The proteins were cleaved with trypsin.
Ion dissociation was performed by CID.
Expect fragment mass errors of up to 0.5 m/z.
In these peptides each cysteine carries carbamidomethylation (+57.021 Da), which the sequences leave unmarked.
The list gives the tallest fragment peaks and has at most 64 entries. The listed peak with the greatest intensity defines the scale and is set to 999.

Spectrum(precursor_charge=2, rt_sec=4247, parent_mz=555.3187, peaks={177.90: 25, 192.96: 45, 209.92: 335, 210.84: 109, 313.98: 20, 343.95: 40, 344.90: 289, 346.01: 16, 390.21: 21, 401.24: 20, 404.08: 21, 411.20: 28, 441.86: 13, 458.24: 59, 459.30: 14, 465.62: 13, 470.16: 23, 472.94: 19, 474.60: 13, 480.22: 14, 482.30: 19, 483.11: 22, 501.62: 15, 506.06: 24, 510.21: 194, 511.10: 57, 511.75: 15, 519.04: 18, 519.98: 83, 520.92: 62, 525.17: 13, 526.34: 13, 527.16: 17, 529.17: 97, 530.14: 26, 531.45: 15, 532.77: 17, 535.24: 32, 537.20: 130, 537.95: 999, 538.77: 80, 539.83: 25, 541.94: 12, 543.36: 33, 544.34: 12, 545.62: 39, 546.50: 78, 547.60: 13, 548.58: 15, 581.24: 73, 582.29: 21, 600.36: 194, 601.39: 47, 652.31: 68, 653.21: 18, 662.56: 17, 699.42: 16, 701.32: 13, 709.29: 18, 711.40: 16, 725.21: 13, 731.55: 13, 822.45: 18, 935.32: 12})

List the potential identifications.
1. (-17.03)-QEVAVAAGLLR 99%

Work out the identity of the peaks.
y3 401.24
b4 411.20
y4 458.24
y4 iso1 459.30
b5 510.21
b5 iso1 511.10
y5 529.17
y5 iso1 530.14
parent-H2O++ 546.50
b6 581.24
y6 600.36
y6 iso1 601.39
b7 652.31
b7 iso1 653.21